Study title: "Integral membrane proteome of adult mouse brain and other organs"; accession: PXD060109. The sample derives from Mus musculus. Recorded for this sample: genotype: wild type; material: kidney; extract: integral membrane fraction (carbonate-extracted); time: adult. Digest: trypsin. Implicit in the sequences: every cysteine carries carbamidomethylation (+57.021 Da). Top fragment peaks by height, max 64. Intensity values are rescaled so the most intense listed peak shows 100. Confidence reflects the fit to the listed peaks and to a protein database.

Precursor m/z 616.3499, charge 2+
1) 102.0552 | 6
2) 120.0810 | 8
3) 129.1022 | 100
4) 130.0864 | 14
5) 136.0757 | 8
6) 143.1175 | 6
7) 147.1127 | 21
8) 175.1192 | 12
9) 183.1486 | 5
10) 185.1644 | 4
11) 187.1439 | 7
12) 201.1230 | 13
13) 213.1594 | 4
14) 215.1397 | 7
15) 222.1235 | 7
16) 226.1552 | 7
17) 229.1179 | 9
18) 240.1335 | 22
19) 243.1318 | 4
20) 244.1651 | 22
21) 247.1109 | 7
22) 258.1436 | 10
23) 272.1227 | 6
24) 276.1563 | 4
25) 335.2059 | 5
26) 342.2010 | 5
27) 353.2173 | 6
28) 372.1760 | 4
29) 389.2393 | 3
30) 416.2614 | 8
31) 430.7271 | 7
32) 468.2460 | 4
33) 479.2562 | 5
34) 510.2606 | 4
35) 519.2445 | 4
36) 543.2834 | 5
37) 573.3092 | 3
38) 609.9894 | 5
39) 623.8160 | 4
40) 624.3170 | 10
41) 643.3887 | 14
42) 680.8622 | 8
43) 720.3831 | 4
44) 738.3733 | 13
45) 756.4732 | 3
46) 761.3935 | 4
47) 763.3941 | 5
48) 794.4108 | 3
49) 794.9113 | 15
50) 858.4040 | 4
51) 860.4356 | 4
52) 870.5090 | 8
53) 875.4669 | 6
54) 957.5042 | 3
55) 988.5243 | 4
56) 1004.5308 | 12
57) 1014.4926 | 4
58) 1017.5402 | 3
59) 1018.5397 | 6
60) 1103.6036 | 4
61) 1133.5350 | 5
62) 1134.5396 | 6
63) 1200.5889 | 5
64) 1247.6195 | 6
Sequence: KVEFIEELPK (confidence 99%)
Calculated mass: 1230.6860 Da; Precursor error: -0.6 ppm; Intensity explained: 37%; Bonds covered: 5 of 9; Precursor neutral mass: 1230.685 Da; Order taken from the database: E3-E7
Identified fragments:
y(1) 147.1127
y(2) 244.1651
y(8) 1004.5308
y(9) 1103.6036
b(7) 875.4669
b(8) 988.5243
y(1)-H2O 129.1022
y(1)-NH3 130.0864
y(2)-H2O 226.1552
immonium E 102.0552
immonium F 120.0810